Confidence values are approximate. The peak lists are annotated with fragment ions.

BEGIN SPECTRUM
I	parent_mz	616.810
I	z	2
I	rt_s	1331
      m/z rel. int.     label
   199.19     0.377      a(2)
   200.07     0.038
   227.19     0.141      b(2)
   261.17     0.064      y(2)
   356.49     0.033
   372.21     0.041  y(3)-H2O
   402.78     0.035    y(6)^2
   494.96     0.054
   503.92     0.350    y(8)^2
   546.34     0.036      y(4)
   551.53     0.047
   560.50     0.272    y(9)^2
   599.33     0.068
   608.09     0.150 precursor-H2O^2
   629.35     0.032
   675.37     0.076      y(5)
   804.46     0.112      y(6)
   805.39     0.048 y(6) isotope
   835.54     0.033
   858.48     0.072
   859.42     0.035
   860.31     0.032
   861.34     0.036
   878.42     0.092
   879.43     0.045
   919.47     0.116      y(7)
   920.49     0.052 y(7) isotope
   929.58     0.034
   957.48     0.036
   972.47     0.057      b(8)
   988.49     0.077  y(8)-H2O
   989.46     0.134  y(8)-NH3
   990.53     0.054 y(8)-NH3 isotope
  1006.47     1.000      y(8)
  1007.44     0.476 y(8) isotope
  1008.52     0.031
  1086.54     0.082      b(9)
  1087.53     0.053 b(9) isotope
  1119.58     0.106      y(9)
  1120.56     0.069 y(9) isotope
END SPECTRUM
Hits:
* LLSDEERENK [near certain]
PTMs: none; Calculated monoisotopic mass: 1231.6044 Da; Observed mass: 1231.605 Da; Stretches of unproven order: R7-E8

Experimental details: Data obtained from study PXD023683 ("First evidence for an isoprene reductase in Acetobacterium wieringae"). Digestion of the proteins employed trypsin. Instrument: Orbitrap Fusion Lumos (fragmentation by HCD). MS2 resolution: low (0.5 m/z tolerance).